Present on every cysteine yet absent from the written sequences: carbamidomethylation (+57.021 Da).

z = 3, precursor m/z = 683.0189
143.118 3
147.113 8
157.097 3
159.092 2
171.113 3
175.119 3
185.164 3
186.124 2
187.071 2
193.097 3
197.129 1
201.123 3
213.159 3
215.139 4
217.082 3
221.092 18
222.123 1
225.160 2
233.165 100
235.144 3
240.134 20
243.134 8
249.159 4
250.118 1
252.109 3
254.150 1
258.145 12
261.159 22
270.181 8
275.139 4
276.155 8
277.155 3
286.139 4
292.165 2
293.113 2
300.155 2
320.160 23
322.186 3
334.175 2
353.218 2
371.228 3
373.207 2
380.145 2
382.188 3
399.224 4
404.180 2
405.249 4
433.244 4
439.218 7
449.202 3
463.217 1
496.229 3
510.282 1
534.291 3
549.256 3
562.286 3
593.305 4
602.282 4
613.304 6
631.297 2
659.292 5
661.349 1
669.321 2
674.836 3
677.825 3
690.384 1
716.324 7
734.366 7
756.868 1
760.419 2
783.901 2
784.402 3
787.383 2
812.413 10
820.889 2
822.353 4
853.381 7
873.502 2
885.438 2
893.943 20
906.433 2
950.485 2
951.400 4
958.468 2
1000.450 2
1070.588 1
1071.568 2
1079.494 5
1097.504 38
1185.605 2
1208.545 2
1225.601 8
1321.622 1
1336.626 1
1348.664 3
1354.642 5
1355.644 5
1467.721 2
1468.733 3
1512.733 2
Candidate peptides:
1) FIYGVLEKPFHNYYEK, secure, 99%
PTMs: none | Error: +4.8 ppm | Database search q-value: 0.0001 | Protein: Small ribosomal subunit protein uS4 (rpsD, C7GCX6) | Organism: Roseburia intestinalis | Residues whose order the peaks leave open: none
Interpreted peaks: {"y1": 147.113, "internal GV": 157.097, "internal VL-CO": 185.164, "internal YG-CO": 193.097, "internal VL": 213.159, "internal LE-CO": 215.139, "internal YG": 221.092, "a2": 233.165, "internal LE": 243.134, "internal IY-CO": 249.159, "internal HN": 252.109, "y2-H2O": 258.145, "b2": 261.159, "internal GVL": 270.181, "y2": 276.155, "internal IY": 277.155, "internal YE": 293.113, "internal YGV": 320.160, "internal IYG": 334.175, "internal LEK-H2O": 353.218, "internal LEK": 371.228, "internal PFH": 382.188, "internal GVLE": 399.224, "internal IYGV": 433.244, "y3": 439.218, "internal PFHN": 496.229, "internal KPFH": 510.282, "y8++": 549.256, "y4": 602.282, "y9++": 613.304, "internal PFHNY": 659.292, "y10++": 677.825, "y5": 716.324, "y11++": 734.366, "y12++": 783.901, "y12++ isotope": 784.402, "y13++": 812.413, "internal PFHNYY": 822.353, "y6": 853.381, "y14-NH3++": 885.438, "y14++": 893.943, "y15++": 950.485, "y7": 1000.450, "y8-H2O": 1079.494, "y8": 1097.504, "y9": 1225.601, "y10-H2O": 1336.626, "y10": 1354.642, "y10 isotope": 1355.644, "y11": 1467.721, "y11 isotope": 1468.733}

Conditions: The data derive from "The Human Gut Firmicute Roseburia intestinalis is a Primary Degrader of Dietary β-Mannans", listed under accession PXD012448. The biological material was derived from Roseburia intestinalis L1-82. Experimental condition: strain: L1-82; genome: PRJNA30005; medium: YCFA with 0.5% glucose; time: mid-exponential phase. Proteolytic enzyme: trypsin. Fragmentation: HCD; instrument: Q Exactive.